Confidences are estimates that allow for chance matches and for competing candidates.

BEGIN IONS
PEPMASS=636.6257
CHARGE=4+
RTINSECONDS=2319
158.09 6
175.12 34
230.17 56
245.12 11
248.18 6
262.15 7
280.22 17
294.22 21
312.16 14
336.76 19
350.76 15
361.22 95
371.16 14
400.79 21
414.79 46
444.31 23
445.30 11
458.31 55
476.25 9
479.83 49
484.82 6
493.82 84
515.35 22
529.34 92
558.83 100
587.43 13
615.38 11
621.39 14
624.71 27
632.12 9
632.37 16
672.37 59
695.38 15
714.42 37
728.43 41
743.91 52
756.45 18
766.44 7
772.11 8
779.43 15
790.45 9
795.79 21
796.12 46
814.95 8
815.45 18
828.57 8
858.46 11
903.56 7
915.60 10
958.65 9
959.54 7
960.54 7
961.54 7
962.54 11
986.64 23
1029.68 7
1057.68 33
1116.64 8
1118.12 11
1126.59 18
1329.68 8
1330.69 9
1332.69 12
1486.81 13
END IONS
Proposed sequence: [TMT6plex]-K[TMT6plex]LQSAAPSADSK[TMT6plex]PVDVSR 99%
PTMs: a TMT 6/10/11-plex tag on the N-terminus, a TMT 6/10/11-plex tag on K1 and a TMT 6/10/11-plex tag on K12
Calculated mass: 2542.4687 Da
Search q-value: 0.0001
Measured neutral mass: 2542.474 Da
Annotation: 158.09 = y1-17 | 175.12 = y1 | 230.17 = tag ion | 245.12 = y2-17 | 262.15 = y2 | 294.22 = b1^2 | 312.16 = internal-PVD | 350.76 = b2^2 | 361.22 = y3 | 371.16 = internal-PSAD | 414.79 = b3^2 | 445.30 = internal-SK[TMT6plex] | 458.31 = b4^2 | 476.25 = y4 | 484.82 = b5-18^2 | 493.82 = b5^2 | 529.34 = b6^2 | 558.83 = y8^2 | 587.43 = b1 | 621.39 = b8^2 | 624.71 = b12^3 | 632.12 = prec-18^4 | 632.37 = prec-17^4 | 672.37 = y6 | 695.38 = y11^2 | 714.42 = b10^2 | 728.43 = b15^3 | 743.91 = y12^2 | 779.43 = y13^2 | 790.45 = b17^3 | 814.95 = y14^2 | 815.45 = internal-PSADSK[TMT6plex] | 828.57 = b3 | 858.46 = y15^2 | 915.60 = b4 | 958.65 = a5 | 986.64 = b5 | 1029.68 = a6 | 1057.68 = b6 | 1486.81 = y12

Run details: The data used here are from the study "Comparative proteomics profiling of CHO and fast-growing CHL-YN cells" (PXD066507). The sample derives from Cricetulus griseus. Sample conditions: tmt channels: CHO-K1-IgG cells, CHL-YN-IgG cells, lung tissue (triplicates); fraction: 24. Proteins were subjected to digestion with trypsin. Precursors were fragmented using HCD; instrument: Orbitrap Fusion Lumos.